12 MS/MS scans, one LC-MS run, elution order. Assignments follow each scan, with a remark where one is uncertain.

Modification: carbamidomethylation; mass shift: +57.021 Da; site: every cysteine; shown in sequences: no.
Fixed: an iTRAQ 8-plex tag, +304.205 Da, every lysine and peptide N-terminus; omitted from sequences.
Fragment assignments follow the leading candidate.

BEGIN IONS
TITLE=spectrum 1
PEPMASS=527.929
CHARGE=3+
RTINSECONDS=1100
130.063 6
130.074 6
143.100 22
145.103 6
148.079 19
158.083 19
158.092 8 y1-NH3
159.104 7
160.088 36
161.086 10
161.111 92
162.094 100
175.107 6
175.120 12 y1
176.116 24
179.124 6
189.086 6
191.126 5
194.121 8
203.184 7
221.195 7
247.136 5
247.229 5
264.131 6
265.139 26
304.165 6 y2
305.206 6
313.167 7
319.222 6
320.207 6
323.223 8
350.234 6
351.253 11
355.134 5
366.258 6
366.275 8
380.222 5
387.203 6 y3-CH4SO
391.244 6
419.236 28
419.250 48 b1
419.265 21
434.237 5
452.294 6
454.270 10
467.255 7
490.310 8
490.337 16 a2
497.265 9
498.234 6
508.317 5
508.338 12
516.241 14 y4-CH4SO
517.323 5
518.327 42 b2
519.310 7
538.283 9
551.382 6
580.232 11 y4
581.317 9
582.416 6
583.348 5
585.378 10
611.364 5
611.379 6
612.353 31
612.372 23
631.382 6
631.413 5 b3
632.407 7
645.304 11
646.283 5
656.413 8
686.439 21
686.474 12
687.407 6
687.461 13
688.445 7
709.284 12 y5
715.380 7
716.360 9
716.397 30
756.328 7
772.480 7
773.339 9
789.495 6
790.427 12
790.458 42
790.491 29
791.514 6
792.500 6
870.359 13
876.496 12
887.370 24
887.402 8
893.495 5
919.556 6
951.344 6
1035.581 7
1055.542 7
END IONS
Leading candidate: NVLNQEEM(+15.99)ER
Probability correct: 0.90
PTMs: oxidation on M8
Monoisotopic mass: 1580.7771 Da
Explained intensity: 14%
Cleavages seen: 7 of 9
Order not shown by the fragments: N4-Q5, E7-M8

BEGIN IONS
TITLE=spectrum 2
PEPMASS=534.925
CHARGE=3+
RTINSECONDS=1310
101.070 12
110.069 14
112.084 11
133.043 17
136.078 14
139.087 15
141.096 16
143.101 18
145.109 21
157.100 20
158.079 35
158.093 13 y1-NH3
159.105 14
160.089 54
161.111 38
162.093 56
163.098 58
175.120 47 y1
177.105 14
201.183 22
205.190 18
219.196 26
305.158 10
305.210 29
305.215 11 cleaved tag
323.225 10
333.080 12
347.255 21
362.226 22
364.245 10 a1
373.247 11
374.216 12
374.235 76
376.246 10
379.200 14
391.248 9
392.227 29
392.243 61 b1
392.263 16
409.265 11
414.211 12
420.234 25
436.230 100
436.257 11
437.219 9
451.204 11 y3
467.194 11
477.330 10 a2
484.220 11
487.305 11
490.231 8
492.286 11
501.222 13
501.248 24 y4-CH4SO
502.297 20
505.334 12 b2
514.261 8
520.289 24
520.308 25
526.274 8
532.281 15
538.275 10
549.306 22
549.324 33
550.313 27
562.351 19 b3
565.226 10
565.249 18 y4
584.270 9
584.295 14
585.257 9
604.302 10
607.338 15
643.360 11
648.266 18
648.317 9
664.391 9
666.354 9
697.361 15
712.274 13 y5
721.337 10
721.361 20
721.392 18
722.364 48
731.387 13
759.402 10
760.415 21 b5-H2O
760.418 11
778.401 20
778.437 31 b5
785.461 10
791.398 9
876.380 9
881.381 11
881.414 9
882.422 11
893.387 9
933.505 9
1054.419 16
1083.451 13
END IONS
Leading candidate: SLGTDLM(+15.99)NEM(+15.99)R
Probability correct: 0.90
PTMs: oxidation on M7 and oxidation on M10
Monoisotopic mass: 1601.7696 Da
Explained intensity: 16%
Cleavages seen: 8 of 10
Order not shown by the fragments: T4-D5, E9-M10

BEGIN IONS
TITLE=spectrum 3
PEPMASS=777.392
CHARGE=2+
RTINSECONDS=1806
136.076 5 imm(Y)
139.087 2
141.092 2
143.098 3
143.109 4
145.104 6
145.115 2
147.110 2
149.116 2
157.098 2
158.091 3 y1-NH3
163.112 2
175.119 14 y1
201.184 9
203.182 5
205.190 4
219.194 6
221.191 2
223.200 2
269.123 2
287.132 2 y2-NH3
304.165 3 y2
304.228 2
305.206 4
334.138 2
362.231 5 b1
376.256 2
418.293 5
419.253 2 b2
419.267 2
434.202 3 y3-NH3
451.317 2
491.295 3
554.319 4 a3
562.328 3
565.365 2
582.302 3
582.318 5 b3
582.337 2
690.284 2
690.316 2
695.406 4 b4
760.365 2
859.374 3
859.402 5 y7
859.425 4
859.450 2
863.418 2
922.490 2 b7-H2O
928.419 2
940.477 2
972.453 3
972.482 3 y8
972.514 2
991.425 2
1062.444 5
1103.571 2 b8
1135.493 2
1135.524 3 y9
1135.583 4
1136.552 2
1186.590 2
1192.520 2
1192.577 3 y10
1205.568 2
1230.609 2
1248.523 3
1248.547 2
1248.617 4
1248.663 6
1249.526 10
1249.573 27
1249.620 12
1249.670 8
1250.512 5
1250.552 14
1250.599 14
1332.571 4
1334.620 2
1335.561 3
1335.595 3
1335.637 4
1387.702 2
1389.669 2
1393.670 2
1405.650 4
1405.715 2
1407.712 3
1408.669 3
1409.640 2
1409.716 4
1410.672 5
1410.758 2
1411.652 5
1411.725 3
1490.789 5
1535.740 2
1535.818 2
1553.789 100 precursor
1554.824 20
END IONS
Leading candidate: GGYIGSTYFER
Probability correct: 0.90
PTMs: only the fixed ones
Monoisotopic mass: 1552.7829 Da
Explained intensity: 34%
Cleavages seen: 7 of 10
Order not shown by the fragments: G5-Y8

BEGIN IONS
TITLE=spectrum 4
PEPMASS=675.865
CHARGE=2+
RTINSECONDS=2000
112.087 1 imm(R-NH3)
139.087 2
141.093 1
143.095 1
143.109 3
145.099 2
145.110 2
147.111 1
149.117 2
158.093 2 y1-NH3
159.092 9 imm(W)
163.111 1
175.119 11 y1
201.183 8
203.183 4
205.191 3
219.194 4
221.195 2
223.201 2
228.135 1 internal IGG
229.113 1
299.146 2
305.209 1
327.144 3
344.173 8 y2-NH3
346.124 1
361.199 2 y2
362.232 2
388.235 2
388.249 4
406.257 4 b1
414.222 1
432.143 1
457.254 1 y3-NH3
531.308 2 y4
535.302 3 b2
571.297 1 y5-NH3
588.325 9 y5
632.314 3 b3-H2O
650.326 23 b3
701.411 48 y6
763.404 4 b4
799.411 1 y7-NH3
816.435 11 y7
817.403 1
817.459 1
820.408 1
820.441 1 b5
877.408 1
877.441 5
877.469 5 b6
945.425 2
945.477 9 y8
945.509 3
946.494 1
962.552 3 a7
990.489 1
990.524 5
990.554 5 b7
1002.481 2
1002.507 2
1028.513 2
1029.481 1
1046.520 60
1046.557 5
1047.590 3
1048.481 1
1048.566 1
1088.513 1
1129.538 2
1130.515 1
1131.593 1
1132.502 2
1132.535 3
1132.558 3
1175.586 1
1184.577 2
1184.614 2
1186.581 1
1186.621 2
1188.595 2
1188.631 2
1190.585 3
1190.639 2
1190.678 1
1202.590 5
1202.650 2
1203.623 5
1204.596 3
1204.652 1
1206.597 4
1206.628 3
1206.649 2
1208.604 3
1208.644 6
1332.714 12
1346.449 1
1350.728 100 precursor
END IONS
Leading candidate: TEDIGGLWR
Probability correct: 0.99
PTMs: only the fixed ones
Monoisotopic mass: 1349.7246 Da
Explained intensity: 53%
Cleavages seen: 8 of 8
Order not shown by the fragments: none

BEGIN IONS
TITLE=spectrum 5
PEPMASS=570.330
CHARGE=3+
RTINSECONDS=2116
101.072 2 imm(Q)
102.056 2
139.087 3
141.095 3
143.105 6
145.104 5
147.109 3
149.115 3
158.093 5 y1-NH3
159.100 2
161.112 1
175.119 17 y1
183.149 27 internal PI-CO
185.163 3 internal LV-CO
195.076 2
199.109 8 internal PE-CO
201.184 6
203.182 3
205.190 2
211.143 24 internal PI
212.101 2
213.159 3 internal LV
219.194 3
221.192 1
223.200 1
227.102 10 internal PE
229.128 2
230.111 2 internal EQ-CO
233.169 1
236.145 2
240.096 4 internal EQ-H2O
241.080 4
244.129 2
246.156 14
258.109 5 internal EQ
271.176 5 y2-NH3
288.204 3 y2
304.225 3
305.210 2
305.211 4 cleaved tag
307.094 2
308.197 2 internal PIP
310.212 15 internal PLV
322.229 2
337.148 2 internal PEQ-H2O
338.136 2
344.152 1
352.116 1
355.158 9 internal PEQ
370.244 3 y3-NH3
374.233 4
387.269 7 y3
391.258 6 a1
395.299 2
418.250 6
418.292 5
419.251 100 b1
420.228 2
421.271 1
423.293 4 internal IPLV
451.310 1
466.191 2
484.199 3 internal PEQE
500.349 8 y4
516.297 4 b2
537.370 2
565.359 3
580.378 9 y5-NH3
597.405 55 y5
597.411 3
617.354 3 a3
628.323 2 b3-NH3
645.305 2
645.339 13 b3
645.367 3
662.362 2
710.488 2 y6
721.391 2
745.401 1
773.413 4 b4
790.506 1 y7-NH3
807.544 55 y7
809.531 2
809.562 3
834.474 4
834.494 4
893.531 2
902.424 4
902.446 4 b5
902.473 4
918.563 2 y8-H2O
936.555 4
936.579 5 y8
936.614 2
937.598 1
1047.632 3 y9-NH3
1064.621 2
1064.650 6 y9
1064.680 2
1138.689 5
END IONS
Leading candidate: NPEQEPIPLVLR
Probability correct: 0.99
PTMs: only the fixed ones
Monoisotopic mass: 1707.9826 Da
Explained intensity: 73%
Cleavages seen: 11 of 11
Order not shown by the fragments: none

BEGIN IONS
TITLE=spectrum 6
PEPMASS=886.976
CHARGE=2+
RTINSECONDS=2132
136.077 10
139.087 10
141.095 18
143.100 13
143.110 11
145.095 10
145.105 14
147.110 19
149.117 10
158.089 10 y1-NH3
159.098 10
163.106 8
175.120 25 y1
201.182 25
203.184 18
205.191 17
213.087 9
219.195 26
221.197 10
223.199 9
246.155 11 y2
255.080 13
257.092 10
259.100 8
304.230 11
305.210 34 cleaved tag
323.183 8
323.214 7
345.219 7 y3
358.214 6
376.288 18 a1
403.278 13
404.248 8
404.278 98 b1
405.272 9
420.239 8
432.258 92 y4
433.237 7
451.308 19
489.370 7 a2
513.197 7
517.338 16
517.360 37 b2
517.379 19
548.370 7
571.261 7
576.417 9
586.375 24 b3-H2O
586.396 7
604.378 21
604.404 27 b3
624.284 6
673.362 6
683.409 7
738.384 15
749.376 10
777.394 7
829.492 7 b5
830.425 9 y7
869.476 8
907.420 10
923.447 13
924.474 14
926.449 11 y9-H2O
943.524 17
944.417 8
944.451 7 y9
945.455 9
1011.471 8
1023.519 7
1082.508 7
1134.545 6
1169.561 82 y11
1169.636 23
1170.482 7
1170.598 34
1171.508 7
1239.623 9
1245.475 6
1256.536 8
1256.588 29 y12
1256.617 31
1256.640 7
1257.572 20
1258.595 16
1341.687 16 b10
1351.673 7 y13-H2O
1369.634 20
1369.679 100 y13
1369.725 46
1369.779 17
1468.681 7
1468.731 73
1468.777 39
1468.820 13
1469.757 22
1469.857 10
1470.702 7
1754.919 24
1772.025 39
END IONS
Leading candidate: VLSPQGGPWDSVAR
Probability correct: 0.99
PTMs: only the fixed ones
Monoisotopic mass: 1771.9524 Da
Explained intensity: 37%
Cleavages seen: 9 of 13
Order not shown by the fragments: P4-Q5, P8-D10

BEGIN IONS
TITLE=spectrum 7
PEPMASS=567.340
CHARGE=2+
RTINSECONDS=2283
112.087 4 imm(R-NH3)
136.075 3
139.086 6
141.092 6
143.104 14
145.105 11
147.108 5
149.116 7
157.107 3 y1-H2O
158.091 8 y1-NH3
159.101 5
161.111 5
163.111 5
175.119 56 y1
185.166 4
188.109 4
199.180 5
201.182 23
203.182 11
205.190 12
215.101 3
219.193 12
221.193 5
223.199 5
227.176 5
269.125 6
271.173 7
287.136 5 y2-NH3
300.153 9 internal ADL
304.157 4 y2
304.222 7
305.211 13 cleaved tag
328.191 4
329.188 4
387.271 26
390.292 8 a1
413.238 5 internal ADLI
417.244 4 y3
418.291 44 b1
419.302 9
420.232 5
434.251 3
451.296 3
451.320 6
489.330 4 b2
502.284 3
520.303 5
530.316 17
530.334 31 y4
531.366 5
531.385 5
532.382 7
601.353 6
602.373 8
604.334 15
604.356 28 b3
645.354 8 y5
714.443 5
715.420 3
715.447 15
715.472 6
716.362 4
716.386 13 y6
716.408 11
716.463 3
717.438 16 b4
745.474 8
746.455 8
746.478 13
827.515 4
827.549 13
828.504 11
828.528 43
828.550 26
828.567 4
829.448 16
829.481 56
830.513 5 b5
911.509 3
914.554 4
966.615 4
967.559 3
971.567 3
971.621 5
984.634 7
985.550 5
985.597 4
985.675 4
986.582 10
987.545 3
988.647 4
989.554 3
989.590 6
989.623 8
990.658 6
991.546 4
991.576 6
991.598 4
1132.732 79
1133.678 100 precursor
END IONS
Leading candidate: LADLIER
Probability correct: 0.95
PTMs: only the fixed ones
Monoisotopic mass: 1132.6759 Da
Explained intensity: 33%
Cleavages seen: 6 of 6
Order not shown by the fragments: none

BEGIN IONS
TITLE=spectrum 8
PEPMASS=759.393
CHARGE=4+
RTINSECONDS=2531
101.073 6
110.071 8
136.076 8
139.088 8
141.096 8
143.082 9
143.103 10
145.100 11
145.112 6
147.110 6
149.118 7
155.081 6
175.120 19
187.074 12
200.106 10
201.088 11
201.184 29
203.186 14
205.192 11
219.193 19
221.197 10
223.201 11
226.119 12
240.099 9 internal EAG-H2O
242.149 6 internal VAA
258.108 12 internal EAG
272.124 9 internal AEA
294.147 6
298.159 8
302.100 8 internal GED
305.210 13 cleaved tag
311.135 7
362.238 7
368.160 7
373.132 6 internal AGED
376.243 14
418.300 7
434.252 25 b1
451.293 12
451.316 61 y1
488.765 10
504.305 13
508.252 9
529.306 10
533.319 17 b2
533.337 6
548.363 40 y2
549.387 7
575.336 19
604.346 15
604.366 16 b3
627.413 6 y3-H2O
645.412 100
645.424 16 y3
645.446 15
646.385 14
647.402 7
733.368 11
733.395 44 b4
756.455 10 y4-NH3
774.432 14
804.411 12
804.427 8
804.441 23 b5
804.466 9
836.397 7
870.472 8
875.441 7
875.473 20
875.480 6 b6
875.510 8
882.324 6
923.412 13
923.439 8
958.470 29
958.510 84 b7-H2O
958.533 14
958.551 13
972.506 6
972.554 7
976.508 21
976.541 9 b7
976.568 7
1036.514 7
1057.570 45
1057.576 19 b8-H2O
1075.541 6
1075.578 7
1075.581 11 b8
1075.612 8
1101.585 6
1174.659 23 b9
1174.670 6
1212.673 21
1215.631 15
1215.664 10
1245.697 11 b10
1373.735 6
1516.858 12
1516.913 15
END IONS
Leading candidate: EVAEAATVVAAAEAGAGEDASSQPPK
Probability correct: 0.99
PTMs: only the fixed ones
Monoisotopic mass: 3033.5716 Da
Explained intensity: 34%
Cleavages seen: 13 of 25
Order not shown by the fragments: A11-Q23

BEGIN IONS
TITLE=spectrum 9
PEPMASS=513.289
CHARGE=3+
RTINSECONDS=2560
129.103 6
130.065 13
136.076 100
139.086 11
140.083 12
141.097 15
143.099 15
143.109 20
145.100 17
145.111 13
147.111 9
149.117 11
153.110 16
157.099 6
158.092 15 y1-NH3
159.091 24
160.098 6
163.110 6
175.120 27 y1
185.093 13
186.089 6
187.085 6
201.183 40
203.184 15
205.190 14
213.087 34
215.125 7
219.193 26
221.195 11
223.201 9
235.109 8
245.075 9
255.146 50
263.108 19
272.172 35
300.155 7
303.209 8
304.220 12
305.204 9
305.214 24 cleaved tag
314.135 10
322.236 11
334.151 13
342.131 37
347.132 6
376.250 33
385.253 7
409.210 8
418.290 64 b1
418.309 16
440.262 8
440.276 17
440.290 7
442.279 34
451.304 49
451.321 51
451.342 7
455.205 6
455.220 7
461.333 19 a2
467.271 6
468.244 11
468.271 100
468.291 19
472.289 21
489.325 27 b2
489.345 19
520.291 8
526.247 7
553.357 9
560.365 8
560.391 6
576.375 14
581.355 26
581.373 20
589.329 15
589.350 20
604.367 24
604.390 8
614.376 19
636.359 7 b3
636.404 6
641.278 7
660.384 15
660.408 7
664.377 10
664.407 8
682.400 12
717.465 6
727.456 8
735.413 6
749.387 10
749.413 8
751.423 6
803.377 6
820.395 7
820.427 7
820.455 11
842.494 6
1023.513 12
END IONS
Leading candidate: LAM(+15.99)AVEDIISR
Probability correct: 0.35
Not ruled out: another sequence or form - 0.65

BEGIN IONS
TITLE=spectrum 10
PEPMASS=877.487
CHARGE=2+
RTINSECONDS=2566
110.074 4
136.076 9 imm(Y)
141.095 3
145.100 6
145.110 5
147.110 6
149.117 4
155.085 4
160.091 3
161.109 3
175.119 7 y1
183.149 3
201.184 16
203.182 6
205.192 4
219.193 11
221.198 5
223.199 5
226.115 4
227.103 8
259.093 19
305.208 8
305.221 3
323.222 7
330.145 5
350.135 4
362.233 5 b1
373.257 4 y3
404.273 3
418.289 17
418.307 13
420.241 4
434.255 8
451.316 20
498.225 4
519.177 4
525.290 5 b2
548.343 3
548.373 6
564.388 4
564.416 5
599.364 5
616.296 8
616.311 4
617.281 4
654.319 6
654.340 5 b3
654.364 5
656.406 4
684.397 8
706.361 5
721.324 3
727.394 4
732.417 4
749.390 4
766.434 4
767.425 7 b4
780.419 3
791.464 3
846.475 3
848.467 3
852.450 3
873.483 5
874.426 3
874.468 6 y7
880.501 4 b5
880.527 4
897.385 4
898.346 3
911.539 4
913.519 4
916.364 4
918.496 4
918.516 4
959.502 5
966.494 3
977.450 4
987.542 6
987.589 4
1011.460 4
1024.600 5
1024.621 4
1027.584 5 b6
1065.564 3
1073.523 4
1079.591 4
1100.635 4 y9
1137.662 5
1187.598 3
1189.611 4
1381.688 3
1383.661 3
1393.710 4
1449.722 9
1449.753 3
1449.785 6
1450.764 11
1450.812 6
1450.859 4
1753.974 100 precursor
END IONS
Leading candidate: GYELLFQPEVVR
Probability correct: 0.90
PTMs: only the fixed ones
Monoisotopic mass: 1752.9717 Da
Explained intensity: 25%
Cleavages seen: 8 of 11
Order not shown by the fragments: Q7-E9

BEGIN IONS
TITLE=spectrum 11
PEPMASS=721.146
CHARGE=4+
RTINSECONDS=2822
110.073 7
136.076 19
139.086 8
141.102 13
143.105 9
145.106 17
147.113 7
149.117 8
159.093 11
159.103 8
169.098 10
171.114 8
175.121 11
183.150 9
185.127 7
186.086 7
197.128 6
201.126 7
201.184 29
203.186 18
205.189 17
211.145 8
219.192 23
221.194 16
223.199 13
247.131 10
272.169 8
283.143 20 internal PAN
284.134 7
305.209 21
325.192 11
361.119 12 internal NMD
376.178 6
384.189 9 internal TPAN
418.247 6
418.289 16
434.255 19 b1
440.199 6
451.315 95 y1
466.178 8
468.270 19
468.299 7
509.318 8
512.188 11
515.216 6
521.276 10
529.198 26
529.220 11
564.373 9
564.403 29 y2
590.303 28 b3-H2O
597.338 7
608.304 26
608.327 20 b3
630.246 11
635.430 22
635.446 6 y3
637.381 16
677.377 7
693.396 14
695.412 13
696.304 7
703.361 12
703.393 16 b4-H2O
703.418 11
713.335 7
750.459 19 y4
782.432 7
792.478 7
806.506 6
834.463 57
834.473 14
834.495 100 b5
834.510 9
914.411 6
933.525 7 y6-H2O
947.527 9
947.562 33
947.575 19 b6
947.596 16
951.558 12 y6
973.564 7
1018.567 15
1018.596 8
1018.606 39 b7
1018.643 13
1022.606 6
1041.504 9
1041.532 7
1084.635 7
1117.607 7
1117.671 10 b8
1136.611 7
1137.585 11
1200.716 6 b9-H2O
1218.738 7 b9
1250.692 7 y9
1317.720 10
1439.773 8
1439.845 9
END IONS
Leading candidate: ESSLILAVTPANMDLANSDALK
Probability correct: 0.99
PTMs: only the fixed ones
Monoisotopic mass: 2880.5728 Da
Explained intensity: 34%
Cleavages seen: 13 of 21
Order not shown by the fragments: P10-M13, D14-A16, N17-S18

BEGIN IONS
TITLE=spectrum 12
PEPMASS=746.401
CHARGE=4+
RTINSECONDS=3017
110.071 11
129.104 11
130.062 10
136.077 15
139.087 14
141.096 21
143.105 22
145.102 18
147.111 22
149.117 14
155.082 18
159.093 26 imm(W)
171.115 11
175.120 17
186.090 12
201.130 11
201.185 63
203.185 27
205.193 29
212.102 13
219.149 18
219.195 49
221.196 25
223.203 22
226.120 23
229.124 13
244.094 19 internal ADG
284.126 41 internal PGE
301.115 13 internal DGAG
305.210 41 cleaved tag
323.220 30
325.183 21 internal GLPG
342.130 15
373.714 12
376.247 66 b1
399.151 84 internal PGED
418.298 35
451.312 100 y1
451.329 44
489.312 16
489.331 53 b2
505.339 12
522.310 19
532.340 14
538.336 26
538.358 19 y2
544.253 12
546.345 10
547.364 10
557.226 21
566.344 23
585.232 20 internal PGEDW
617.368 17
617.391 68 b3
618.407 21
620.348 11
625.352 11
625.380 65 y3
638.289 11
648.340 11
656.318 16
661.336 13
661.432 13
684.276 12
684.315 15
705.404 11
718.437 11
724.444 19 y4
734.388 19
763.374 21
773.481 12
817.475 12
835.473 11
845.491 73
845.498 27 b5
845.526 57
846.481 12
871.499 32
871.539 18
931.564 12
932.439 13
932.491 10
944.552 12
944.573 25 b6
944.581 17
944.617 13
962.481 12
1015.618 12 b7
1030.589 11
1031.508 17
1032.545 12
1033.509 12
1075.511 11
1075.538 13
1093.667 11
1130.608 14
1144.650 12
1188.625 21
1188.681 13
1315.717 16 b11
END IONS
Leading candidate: AIQEVVADGAGLPGEDWVFVSSK
Probability correct: 0.99
PTMs: only the fixed ones
Monoisotopic mass: 2981.5960 Da
Explained intensity: 33%
Cleavages seen: 11 of 22
Order not shown by the fragments: E4-V5, D8-G11, L12-F19

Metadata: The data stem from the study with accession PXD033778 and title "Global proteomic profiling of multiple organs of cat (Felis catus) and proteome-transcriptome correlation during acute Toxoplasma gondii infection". Biological source: Felis catus. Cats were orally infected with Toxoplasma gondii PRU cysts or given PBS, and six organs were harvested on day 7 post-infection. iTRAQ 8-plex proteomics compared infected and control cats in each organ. The sample: time: 7 days post-infection. The peptides result from digestion with trypsin. For these measurements the instrument was TripleTOF 5600.